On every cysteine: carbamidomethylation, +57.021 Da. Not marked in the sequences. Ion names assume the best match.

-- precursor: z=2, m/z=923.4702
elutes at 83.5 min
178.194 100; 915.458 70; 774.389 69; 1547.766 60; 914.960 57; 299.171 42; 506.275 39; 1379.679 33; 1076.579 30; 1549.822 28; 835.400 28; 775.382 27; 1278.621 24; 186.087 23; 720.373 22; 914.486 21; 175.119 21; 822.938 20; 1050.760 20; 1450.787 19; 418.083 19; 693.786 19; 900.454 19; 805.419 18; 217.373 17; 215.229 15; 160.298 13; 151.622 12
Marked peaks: y1 +R (175.119); y4 +SLM (506.275); y6 +VD (720.373); y7 +D (835.400); y9 +IK (1076.579); y11 +SD (1278.621); y12 +T (1379.679); y14 +PA (1547.766); y14^2 (774.389); b2 +QG (186.087); b3 +L (299.171); precursor-NH3^2 (914.960); precursor-NH3^2+i (915.458)
Match: QGLPATSDIKDVDSLMR, very strong, 99%
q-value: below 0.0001
Source protein: Phospholipid-transporting ATPase IA (ATP8A1, Q9Y2Q0)
Protein positions: 198-214
Taxon: Homo sapiens
Measured neutral mass: 1844.926 Da

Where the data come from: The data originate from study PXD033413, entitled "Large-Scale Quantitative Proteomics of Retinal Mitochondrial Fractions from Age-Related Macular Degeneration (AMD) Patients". The biological source of the sample is Homo sapiens. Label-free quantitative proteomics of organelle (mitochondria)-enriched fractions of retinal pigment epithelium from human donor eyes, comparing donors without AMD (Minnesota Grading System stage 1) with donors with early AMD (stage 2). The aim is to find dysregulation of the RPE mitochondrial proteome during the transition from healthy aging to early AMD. Sample conditions: material: retinal pigment epithelium, organelle-enriched fraction; clinical group: early AMD (Minnesota Grading System stage 2). The protease used was trypsin. Tandem mass spectra were obtained on Orbitrap Fusion Lumos.